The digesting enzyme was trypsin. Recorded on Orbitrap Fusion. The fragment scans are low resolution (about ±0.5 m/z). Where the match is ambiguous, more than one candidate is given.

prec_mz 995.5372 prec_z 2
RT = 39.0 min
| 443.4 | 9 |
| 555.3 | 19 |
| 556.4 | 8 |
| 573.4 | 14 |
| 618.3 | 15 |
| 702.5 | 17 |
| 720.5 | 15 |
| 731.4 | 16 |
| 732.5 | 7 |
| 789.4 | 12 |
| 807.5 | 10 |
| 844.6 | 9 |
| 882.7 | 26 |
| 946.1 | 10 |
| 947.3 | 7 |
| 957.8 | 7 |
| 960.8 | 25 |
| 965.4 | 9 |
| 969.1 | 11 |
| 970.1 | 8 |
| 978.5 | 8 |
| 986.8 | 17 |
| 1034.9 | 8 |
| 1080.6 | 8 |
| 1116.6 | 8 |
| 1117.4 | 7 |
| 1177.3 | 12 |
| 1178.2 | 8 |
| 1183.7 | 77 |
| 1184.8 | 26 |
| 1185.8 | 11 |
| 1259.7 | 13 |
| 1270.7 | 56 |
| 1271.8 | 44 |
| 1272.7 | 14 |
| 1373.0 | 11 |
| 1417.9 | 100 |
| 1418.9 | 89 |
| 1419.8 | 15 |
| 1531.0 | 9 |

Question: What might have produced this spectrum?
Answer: VMQTIFSPELIISDAGLR (very strong, 99%)

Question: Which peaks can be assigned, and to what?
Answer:
y6 618.3
y7 731.4
y8 844.6
y9 957.8
y11 1183.7
y12 1270.7
y13 1417.9
y14 1531.0
y17++ 946.1
b5 573.4
b6 720.5
b7 807.5
b11 1259.7
b12 1373.0
b4-NH3 443.4
b5-H2O 555.3
b6-H2O 702.5
b7-H2O 789.4
precursor-H2O++ 986.8
y7 M+1 732.5
y11 M+1 1184.8
y12 M+1 1271.8
y13 M+1 1418.9

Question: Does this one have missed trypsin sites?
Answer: Missed cleavages: none.

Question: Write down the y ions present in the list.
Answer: y6, y7, y8, y9, y11, y12, y13, y14 and y17.

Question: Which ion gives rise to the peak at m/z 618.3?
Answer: m/z 618.3 is y6: the last 6 residues (SDAGLR), charge 1+.

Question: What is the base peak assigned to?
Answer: m/z 1417.9 is due to y13, that is, the last 13 residues (FSPELIISDAGLR), charge 1+.